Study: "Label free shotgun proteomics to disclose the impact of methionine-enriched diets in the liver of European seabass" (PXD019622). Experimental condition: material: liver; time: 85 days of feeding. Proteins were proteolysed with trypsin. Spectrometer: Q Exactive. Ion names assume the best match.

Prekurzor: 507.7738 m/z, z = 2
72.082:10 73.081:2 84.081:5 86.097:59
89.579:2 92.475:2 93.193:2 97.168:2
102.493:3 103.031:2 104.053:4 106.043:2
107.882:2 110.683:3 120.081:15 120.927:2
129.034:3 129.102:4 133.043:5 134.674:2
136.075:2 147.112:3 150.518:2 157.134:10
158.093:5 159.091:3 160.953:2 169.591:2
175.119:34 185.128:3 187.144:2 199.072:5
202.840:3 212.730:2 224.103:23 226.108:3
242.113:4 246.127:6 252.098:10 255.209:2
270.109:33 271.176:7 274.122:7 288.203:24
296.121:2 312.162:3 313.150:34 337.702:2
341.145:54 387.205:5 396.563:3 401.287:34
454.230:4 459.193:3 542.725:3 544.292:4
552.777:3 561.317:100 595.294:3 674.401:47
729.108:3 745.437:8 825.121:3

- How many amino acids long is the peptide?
  Residue count: 9.

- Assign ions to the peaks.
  {"175.119": "y1 +R", "288.203": "y2 +L", "401.287": "y3 +L", "561.317": "y4 +C(cam)", "674.401": "y5 +L", "337.702": "y5²⁺", "745.437": "y6 +A", "199.072": "b2 +(pyro)-QS", "270.109": "b3 +A", "341.145": "b4 +A", "454.230": "b5 +L", "158.093": "y1-NH3", "271.176": "y2-NH3", "544.292": "y4-NH3", "252.098": "b3-H2O", "242.113": "a3", "313.150": "a4", "157.134": "int. AL-CO", "185.128": "int. AL", "246.127": "int. LC(cam)-CO", "274.122": "int. LC(cam)", "387.205": "int. LC(cam)L", "86.097": "imm L/I", "133.043": "imm C(cam)"}

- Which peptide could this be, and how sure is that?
  (pyro)-QSAALC(cam)LLR
Estimated confidence: secure
Other possibilities: -

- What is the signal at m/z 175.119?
  Peak at m/z 175.119, assigned y1: the last residue (R), charge 1+.